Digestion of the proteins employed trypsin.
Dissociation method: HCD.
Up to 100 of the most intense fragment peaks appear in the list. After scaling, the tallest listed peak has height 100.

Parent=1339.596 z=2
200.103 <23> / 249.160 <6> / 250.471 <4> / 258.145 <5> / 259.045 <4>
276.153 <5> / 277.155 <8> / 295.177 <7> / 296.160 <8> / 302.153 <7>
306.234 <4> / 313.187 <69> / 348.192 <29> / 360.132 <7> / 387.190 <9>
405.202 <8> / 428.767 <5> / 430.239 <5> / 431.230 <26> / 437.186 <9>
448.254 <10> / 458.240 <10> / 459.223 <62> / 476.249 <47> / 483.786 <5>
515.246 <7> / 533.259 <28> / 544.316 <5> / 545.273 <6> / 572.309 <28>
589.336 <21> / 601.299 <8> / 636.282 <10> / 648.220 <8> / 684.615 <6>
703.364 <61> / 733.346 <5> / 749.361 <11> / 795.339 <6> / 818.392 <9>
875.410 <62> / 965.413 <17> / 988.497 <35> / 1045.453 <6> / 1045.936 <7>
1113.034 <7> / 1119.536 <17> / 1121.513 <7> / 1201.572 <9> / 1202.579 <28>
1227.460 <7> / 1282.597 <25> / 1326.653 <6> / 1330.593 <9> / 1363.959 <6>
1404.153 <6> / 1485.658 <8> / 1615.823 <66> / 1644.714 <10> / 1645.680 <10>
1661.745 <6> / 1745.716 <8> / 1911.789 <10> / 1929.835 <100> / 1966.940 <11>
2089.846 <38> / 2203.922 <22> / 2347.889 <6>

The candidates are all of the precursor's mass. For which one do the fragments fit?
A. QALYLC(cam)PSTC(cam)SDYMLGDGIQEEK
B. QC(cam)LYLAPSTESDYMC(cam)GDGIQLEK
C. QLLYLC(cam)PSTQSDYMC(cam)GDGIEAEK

Answer A: QALYLC(cam)PSTC(cam)SDYMLGDGIQEEK.

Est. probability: 0.99
Marked peaks: 1929.835: y(17); 313.187: b(3); 459.223: b(4)-NH3; 875.410: y(8); 703.364: y(6); 476.249: b(4); 2089.846: y(18); 988.497: y(9); 348.192: int. ALY; 533.259: y(4); 572.309: b(5)-NH3; 1282.597: y(11); 200.103: b(2); 589.336: b(5); 1119.536: y(10); 965.413: y(17)++; 749.361: b(6); 1644.714: y(14); 448.254: a(4); 1911.789: y(17)-H2O; 458.240: b(4)-H2O; 1330.593: p-H2O++; 437.186: int. YLC(cam); 818.392: y(7); 387.190: y(3)-H2O; 277.155: int. LY; 1745.716: y(15); 296.160: b(3)-NH3; 405.202: y(3); 515.246: y(4)-H2O; 295.177: b(3)-H2O; 302.153: int. MLG; 249.160: int. LY-CO; 276.153: y(2); 258.145: y(2)-H2O